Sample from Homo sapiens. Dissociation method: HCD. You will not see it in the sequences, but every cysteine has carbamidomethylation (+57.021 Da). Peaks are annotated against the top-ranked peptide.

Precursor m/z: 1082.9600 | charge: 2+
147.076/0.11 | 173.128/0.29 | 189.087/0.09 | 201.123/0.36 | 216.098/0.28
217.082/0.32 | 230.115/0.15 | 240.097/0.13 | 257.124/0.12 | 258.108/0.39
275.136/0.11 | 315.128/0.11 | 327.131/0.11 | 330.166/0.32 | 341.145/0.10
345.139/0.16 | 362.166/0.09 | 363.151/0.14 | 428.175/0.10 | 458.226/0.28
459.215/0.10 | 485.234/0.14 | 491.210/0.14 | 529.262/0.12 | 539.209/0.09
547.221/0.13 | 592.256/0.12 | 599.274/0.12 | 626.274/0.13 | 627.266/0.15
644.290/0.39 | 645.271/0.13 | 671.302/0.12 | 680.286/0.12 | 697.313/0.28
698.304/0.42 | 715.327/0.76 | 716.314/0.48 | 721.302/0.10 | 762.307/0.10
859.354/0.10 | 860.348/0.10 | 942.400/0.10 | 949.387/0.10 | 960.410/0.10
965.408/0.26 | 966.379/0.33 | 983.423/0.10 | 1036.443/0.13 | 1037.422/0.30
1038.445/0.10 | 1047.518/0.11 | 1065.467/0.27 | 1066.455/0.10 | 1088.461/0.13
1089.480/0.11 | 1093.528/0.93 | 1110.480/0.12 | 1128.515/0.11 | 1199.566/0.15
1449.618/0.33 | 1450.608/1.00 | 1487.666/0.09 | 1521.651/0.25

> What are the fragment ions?
y2 at 147.08, y3 at 275.14, y4 at 362.17, y5 at 491.21, y6 at 592.26, y7 at 721.30, y10 at 966.38, y11 at 1037.42, y15 at 1450.61, y16 at 1521.65, b2 at 201.12, b3 at 330.17, b4 at 458.23, b5 at 529.26, b6 at 644.29, b7 at 715.33, b11 at 1128.52, b12 at 1199.57, y3-H2O at 257.12, y3-NH3 at 258.11, y4-NH3 at 345.14, b6-H2O at 626.27, b6-NH3 at 627.27, b7-H2O at 697.31, b7-NH3 at 698.30, b10-NH3 at 983.42, a2 at 173.13, int TS at 189.09, int SQ at 216.10, int Q(+0.98)S at 217.08, int QAD at 315.13, int PTSQA at 485.23

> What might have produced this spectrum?
SLEQADAPTSQAGGMETQ(+0.98)SQGA [85%]